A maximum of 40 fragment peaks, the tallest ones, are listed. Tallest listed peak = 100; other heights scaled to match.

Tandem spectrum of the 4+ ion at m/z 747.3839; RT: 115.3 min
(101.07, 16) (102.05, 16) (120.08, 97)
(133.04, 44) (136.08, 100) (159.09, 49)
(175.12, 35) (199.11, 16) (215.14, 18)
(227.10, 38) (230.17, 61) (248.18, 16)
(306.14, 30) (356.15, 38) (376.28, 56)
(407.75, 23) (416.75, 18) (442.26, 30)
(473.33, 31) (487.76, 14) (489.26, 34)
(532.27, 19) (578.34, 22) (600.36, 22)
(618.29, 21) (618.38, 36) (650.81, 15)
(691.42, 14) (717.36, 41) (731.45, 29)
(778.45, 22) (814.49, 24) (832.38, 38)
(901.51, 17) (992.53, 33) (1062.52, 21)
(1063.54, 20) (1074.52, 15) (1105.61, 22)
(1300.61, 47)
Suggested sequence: (+229.16)-STLSLTC(+57.02)LITGFYPEEIDVEWQR (good)
Monoisotopic mass: 2985.4997 Da | Mass error: +2.3 ppm | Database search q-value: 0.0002 | Precursor neutral mass: 2985.506 Da
Peak annotations: 175.12 is y(1) | 489.26 is y(3) | 717.36 is y(5) | 1074.52 is y(8) | 1300.61 is y(10) | 650.81 is y(10)²⁺ | 731.45 is b(5) | 992.53 is b(7) | 1105.61 is b(8) | 600.36 is b(4)-H2O | 814.49 is b(6)-H2O | 199.11 is internal-PE-CO | 215.14 is internal-TL | 227.10 is internal-PE | 306.14 is internal-TGF | 356.15 is internal-PEE | 101.07 is imm(Q) | 102.05 is imm(E) | 120.08 is imm(F) | 133.04 is imm(C(cam)) | 136.08 is imm(Y) | 159.09 is imm(W) | 230.17 is whole tag

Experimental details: In terms of species, the sample is from Bos taurus. Digestion of the proteins employed trypsin. MS instrument: Q Exactive.